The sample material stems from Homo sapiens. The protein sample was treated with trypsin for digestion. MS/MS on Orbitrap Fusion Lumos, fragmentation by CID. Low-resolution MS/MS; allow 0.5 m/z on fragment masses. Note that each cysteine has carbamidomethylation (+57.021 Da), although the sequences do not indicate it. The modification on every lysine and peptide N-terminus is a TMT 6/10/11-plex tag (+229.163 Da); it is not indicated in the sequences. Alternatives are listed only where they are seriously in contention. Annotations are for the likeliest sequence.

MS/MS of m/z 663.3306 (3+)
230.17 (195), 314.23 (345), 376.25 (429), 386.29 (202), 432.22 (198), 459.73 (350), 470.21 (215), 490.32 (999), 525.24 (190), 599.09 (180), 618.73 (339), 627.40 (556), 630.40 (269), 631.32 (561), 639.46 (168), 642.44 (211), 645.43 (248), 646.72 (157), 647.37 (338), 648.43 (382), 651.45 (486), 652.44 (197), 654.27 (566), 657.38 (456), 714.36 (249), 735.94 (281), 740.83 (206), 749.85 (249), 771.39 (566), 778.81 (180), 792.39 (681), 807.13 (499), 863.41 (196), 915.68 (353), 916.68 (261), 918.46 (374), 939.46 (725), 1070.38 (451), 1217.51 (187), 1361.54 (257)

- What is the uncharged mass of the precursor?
  1986.970 Da, found by subtracting 1.00728 from the m/z and multiplying the difference by 3.

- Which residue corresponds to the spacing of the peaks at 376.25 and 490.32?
  A gap of 114.07 fits asparagine (N), residue mass 114.04.

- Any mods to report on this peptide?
  Nope.

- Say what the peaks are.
  490.32: y2
939.46: b6
792.39: b5
771.39: y5
627.40: y3
807.13: b12++
657.38: precursor-H2O+++
1070.38: b7
376.25: y1
918.46: y6
459.73: y6++
314.23: y3++
1361.54: b10
714.36: y4
749.85: b11++
470.21: b6++
740.83: b11-H2O++
386.29: y5++
432.22: b2
525.24: y7++
1217.51: b8
599.09: y8++
778.81: y11++

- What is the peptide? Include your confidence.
  SDCSLFMFGSHNK
ID confidence: 0.99
Lower-ranked matches: n/a